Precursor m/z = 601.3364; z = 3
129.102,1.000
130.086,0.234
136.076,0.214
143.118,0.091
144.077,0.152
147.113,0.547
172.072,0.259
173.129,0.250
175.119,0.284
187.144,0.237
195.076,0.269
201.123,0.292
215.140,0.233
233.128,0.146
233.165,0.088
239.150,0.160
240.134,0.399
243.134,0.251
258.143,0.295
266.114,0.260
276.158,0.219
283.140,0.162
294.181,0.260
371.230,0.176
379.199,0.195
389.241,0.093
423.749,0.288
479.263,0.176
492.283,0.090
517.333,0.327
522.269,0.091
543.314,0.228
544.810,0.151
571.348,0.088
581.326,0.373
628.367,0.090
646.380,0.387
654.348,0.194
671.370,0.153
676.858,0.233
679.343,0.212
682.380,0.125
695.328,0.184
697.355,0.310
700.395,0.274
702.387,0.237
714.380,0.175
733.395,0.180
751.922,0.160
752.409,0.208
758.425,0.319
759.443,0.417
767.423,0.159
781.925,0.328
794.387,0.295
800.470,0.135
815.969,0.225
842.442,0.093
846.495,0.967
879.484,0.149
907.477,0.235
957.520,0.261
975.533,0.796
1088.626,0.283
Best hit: [+43.0058]-QKVDSLLESLEKIEK
ID confidence: good
Could also be: none close
PTMs: carbamylation on the N-terminus
Elemental formula: C78H136N20O28
Explained intensity: 56%
Bonds covered: 12 of 14
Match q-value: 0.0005
From protein: Heterogeneous nuclear ribonucleoproteins C1/C2 (Hnrnpc, Q9Z204)
Location: 206-220
Annotated peaks: 129.10: y1-H2O+, 130.09: y1-NH3+, 144.08: a1+, 147.11: y1+, 172.07: b1+, 173.13: internal SL-CO, 201.12: internal SL, 215.14: internal LE-CO, 243.13: internal LE, 258.14: y2-H2O+, 276.16: y2+, 283.14: b2-NH3+, 371.23: y3-H2O+, 389.24: y3+, 423.75: y7++, 479.26: y8-H2O++, 517.33: y4+, 522.27: b9++, 544.81: y9++, 628.37: y5-H2O+, 646.38: y5+, 697.36: b6-NH3+, 702.39: y12++, 714.38: b6+, 751.92: y13++, 815.97: y14++, 846.50: y7+, 957.52: y8-H2O+, 975.53: y8+, 1088.63: y9+

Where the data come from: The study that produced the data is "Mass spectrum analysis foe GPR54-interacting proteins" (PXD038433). Organism: Mus musculus. Sample details: strain: RAW264.7; material: macrophage cell line whole-cell lysate; time: 20 minutes; extract: anti-Gpr54 immunoprecipitation, on-bead tryptic digest. The protein sample was treated with trypsin for digestion. The measurements used Q Exactive as the mass spectrometer and HCD for fragmentation.